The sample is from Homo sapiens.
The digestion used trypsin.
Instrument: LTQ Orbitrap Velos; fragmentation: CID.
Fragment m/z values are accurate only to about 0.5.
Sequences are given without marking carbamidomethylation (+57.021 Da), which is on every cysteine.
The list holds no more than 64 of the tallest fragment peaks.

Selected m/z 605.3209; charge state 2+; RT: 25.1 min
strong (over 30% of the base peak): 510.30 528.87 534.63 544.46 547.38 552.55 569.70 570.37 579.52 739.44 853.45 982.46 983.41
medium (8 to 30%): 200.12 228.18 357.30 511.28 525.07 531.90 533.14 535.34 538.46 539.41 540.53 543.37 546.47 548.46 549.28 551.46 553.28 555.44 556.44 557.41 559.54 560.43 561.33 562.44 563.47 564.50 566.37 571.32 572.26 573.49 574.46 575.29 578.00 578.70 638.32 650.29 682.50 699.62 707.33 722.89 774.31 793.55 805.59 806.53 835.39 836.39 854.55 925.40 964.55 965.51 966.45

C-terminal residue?
K (lysine).

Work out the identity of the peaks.
a2 (200.12); b2 (228.18); b3 (357.30); y4 (510.30); y4 isotope (511.28); b5 (572.26); y5 (638.32); y6 (739.44); y7-H2O (835.39); y7 (853.45); y7 isotope (854.55); b8-NH3 (925.40); y8-NH3 (965.51); y8-NH3 isotope (966.45); y8 (982.46); y8 isotope (983.41)

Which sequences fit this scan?
NLENTQNQIK(+8.01)
Probability correct: 99%

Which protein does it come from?
Uveal autoantigen with coiled-coil domains and ankyrin repeats (UACA, Q9BZF9), residues 910 to 919.

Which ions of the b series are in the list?
b2, b3 and b5.

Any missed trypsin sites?
No site was missed.

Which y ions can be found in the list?
y4, y5, y6, y7 and y8.